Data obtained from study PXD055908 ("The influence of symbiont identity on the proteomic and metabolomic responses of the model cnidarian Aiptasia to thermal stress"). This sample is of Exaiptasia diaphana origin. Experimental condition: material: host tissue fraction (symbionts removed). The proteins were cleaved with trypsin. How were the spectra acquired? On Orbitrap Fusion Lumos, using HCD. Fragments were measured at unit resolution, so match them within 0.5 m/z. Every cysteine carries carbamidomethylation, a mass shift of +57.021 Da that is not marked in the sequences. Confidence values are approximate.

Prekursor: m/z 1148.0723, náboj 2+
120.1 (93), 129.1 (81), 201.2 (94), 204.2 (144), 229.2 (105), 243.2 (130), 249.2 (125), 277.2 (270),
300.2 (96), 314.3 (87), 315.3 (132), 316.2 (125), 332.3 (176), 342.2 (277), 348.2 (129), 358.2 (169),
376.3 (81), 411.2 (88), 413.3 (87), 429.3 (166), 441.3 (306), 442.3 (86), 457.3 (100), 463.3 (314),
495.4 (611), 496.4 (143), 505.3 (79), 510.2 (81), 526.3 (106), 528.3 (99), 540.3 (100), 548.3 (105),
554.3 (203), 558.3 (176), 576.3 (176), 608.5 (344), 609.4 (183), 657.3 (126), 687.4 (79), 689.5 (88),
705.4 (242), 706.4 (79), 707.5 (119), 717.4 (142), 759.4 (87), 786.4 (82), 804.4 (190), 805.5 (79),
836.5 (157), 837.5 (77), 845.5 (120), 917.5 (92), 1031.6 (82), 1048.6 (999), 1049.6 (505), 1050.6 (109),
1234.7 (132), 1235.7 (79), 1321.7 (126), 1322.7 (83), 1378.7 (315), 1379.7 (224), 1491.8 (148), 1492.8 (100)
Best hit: FEADLEVLGSSVPDEVIYQGK [0.99]
Calculated monoisotopic mass: 2294.1318 Da
Intensity explained: 69%
Backbone bonds with an ion: 16 of 20
Stretches of unproven order: F1-E2, S11-V12, P13-D14, G20-K21
Peak annotations:
  1048.6 y9
  495.4 y4
  1049.6 y9+i
  608.5 y5
  1378.7 y13
  463.3 b4
  277.2 b2
  705.4 b6
  1379.7 y13+i
  804.4 b7
  609.4 y5+i
  332.3 y3
  558.3 b5-H2O
  576.3 b5
  836.5 y7
  1491.8 y14
  204.2 y2
  496.4 y4+i
  315.3 y3-NH3
  1234.7 y11
  348.2 b3
  1321.7 y12
  249.2 a2
  707.5 y6
  548.3 a5
  1492.8 y14+i
  917.5 b8
  689.5 y6-H2O
  314.3 y3-H2O
  1322.7 y12+i
  1031.6 y9-NH3
  786.4 b7-H2O
  129.1 y1-H2O
  805.5 b7+i
  1235.7 y11+i
  706.4 b6+i
  687.4 b6-H2O
  837.5 y7+i